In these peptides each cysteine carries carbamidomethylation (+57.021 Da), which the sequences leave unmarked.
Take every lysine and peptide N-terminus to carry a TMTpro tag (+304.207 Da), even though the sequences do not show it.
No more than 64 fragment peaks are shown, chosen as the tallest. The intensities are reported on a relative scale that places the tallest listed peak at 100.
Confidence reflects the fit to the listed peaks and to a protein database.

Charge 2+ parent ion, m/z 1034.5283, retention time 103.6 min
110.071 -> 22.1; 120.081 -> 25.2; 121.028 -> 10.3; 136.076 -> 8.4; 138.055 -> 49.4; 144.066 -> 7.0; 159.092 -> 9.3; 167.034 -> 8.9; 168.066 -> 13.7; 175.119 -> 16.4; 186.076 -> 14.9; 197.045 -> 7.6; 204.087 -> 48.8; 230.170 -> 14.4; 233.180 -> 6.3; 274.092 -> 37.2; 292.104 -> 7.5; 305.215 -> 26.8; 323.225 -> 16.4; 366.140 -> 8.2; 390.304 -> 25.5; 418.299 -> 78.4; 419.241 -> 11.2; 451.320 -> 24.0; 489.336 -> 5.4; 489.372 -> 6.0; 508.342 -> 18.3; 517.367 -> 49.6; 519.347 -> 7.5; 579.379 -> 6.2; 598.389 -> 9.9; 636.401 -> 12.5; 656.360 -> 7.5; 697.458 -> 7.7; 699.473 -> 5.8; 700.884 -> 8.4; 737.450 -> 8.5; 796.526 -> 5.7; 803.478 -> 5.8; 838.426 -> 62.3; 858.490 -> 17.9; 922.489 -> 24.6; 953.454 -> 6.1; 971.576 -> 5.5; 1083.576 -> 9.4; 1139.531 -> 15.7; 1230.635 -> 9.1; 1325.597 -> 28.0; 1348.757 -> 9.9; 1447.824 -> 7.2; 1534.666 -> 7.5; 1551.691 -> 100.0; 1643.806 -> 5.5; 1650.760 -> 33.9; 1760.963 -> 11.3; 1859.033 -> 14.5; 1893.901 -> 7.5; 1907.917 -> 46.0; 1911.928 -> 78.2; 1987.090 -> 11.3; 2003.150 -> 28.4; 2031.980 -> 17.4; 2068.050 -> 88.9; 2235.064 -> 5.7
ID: IVPEGEWDQFMGSLR (0.99)
Modified residues: only the fixed ones
Chemical formula: C87[13C]7H143N21[15N]2O27S
Precursor error: +0.0 ppm
Intensity explained: 45%
Bonds covered: 7 of 14
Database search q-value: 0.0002
Protein: tRNA (cytosine(34)-C(5))-methyltransferase (Nsun2, D4A3S8)
Location: 82-96
Organism: Rattus norvegicus
Fragment ions: y1 +R 175.119, y7 838.426, y8 +D 953.454, y9 +W 1139.531, y11 +GE 1325.597, y13 +PE 1551.691, y14 +V 1650.760, b1 +I 418.299, b2 +V 517.367, b8 1230.635, y13-NH3 1534.666, a1 390.304, a2 489.372, parent 2068.050, F immonium 120.081, W immonium 159.092, tag ion 305.215

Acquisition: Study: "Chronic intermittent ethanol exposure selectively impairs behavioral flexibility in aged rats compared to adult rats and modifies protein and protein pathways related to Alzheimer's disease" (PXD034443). The sample was taken from Rattus norvegicus. Sample details: material: hippocampus; time: young adult (8 weeks old at start); tmt mix: ethanol gavage and water gavage rats; fraction: 3. Proteins were cut into peptides with trypsin. The peptides were measured on Q Exactive HF.